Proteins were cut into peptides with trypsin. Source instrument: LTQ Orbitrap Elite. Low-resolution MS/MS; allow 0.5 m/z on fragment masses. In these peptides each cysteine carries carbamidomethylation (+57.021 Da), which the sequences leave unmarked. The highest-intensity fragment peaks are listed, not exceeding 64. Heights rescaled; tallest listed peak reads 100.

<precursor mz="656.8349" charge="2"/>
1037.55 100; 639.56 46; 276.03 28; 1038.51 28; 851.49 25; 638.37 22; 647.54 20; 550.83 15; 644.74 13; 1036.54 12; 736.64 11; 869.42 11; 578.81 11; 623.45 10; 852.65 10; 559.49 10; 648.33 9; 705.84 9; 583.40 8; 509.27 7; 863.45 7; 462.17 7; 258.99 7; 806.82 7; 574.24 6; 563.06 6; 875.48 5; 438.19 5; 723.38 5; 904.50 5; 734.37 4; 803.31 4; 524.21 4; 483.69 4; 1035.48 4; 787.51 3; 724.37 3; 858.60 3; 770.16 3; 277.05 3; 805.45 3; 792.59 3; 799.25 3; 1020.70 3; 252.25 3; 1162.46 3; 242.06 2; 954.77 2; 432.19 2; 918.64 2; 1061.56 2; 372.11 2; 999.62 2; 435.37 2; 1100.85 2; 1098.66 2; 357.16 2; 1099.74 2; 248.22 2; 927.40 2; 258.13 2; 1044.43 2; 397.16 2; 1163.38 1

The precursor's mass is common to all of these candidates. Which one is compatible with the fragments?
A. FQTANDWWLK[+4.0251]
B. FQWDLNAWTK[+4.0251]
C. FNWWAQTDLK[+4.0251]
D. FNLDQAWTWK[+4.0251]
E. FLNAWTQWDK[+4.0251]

Candidate B. Matches (b and y ions) = 5 for A, 13 for B, 2 for C, 4 for D and 2 for E.

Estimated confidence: secure, 99%
Fragment ions:
- 248.22: a2
- 252.25: y2
- 258.13: b2-H2O
- 258.99: b2-NH3
- 276.03: b2
- 438.19: y3
- 462.17: b3
- 509.27: y4
- 583.40: y9^2
- 623.45: y5
- 736.64: y6
- 851.49: y7
- 852.65: y7 M+1
- 875.48: b7
- 1037.55: y8
- 1038.51: y8 M+1
- 1044.43: b8-NH3
- 1061.56: b8
- 1162.46: b9
- 1163.38: b9 M+1